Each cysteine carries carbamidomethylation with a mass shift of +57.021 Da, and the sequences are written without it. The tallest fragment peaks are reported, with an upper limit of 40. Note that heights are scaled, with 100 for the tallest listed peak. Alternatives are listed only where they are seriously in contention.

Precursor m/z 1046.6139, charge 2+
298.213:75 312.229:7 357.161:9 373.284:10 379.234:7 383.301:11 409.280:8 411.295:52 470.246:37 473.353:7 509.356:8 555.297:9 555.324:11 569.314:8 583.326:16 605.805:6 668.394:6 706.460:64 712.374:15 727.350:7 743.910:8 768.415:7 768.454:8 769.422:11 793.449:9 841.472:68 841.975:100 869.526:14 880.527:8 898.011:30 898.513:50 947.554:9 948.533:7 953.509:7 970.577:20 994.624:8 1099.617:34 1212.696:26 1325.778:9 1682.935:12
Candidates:
1. VVVLPVCLLE(+14.02)SYPHVLLK (confidence 35%)
Observed mass: 2091.213 Da
Peaks accounted for:
373.284,y(3)
706.460,y(6)
869.526,y(7)
1099.617,y(9)
1212.696,y(10)
1325.778,y(11)
841.472,y(14)++
898.011,y(15)++
947.554,y(16)++
298.213,b(3)
411.295,b(4)
880.527,b(8)
383.301,a(4)
312.229,int VVL
357.161,int PVC
409.280,int VVLP
470.246,int LPVC
583.326,int PVCLL
841.975,y(14)++ isotope
898.513,y(15)++ isotope

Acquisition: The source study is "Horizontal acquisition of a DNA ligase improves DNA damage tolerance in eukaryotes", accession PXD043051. The biological source of the sample is Adineta vaga. Sample conditions: material: whole animal soluble protein extract. Proteolysis: trypsin. MS used: timsTOF Pro.